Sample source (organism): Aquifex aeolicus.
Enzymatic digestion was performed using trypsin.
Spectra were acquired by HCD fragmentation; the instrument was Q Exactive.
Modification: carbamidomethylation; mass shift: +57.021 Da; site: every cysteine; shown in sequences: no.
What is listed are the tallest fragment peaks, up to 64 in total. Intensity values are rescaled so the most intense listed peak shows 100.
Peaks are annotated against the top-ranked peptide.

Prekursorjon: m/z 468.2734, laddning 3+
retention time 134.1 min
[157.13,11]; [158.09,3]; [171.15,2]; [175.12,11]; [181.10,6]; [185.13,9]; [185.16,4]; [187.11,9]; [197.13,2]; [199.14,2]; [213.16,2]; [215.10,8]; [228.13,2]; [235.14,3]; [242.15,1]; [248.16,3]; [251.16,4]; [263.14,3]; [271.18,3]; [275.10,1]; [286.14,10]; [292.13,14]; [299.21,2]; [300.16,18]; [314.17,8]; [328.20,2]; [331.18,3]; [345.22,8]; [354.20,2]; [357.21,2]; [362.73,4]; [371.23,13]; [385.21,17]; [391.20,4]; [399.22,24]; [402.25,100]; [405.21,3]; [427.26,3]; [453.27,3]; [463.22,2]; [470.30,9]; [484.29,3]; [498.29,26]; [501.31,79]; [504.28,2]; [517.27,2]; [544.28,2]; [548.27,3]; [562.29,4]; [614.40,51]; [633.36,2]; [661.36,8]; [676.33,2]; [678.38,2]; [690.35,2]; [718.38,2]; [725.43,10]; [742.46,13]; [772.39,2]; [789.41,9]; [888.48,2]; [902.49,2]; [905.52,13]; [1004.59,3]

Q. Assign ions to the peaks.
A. a2 157.13, y1-NH3 158.09, int VV-CO 171.15, y1 175.12, b2 185.13, int LV-CO 185.16, int DV-CO 187.11, int VV 199.14, int LV 213.16, int DV 215.10, int GGL 228.13, int VY-CO 235.14, int QL 242.15, y5^2+ 251.16, int VY 263.14, y2-NH3 271.18, int ADV 286.14, int YQ 292.13, b3 300.16, int DVV 314.17, y3-NH3 328.20, y3 345.22, a4 371.23, int VYQ 391.20, b4 399.22, y4 402.25, int YQL 405.21, a5 470.30, y5-NH3 484.29, b5 498.29, y5 501.31, int VYQL 504.28, y6 614.40, a6 633.36, b6 661.36, y7-NH3 725.43, y7 742.46, b7-NH3 772.39, b7 789.41, y8-NH3 888.48, b8 902.49, y8 905.52, y9 1004.59

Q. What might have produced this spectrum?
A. LADVVYQLVGGLR (secure)

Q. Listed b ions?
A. b2, b3, b4, b5, b6, b7 and b8.

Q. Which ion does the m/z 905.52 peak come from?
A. Ion: y8. m/z: 905.52. Corresponds to the last 8 residues (YQLVGGLR), charge 1+.

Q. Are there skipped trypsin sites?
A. The peptide contains none.